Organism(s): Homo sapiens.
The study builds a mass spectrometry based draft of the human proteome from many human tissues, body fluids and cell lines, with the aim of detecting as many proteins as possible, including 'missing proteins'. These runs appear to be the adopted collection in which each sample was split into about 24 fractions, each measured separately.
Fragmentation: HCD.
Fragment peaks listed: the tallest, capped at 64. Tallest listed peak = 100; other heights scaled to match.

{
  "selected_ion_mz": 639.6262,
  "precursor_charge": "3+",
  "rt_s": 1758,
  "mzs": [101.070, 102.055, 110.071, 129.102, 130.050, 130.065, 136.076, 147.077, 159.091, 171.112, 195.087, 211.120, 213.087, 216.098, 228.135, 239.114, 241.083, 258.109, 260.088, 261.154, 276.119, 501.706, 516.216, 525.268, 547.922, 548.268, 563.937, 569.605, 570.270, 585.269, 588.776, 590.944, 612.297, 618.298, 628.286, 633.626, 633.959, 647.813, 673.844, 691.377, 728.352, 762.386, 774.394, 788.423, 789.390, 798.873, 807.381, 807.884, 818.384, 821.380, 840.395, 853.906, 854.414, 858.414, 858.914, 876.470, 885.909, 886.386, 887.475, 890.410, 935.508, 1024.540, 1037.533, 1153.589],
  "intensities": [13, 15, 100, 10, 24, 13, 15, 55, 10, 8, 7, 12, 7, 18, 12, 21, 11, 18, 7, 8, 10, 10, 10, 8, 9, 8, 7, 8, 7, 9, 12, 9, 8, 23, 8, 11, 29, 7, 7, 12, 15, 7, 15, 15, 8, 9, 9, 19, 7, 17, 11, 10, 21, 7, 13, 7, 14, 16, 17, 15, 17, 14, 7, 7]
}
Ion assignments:
147.077 → y1 +Q
276.119 → y2 +E
618.298 → y5 +VGW
774.394 → y6 +R
887.475 → y7 +I
1024.540 → y8 +H
1153.589 → y9 +E
890.410 → y14^2
239.114 → b2 +HT
516.216 → b4 +NY
728.352 → b12^2
821.380 → b13^2 +W
885.909 → b14^2 +E
130.050 → y1-NH3
258.109 → y2-H2O
858.414 → y14-CH4SO^2
211.120 → a2
633.626 → precursor-H2O^3
633.959 → precursor-NH3^3
216.098 → internal-TN
101.070 → immonium Q
102.055 → immonium E
110.071 → immonium H
136.076 → immonium Y
159.091 → immonium W
858.914 → y14-CH4SO^2+i
Top hit: HTNYTM[Oxidation]EHIRVGWEQ (99%)
PTMs: oxidation on M6
Explained intensity: 58%
Neutral mass: 1915.857 Da